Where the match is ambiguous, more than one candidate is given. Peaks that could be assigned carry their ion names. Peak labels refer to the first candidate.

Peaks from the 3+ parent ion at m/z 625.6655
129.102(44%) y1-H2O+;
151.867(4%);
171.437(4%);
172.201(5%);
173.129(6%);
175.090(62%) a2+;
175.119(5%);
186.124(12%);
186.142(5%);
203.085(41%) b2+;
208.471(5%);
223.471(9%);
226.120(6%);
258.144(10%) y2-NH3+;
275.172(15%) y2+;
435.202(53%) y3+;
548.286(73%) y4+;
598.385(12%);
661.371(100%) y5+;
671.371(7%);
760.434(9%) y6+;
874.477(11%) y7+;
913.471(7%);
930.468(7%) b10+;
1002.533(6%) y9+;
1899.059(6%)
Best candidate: AMVDKVSAAGANVLLC[+57.0215]QK (confidence 99%)
Modifications: carbamidomethylation on C16 | Formula: C79H139N23O25S2 | Precursor error: -0.4 ppm | Source protein: Archaeal thermosome (ths4, A0A060HLU1) | Precursor neutral mass: 1873.975 Da

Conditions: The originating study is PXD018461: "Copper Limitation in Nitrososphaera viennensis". Sampled organism(s): Nitrososphaera viennensis EN76. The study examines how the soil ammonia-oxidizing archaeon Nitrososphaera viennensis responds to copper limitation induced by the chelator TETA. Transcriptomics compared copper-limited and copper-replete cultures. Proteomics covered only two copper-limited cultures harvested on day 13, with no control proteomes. Sample details: strain: EN76; material: cells; treatment: copper limitation (TETA chelator); time: 13 days; extract: TRIzol protein extract. Cleaved with trypsin. Instrument | Q Exactive Plus. The peak lists were processed by MaxQuant, which moves fragments of known charge to their 1+ m/z.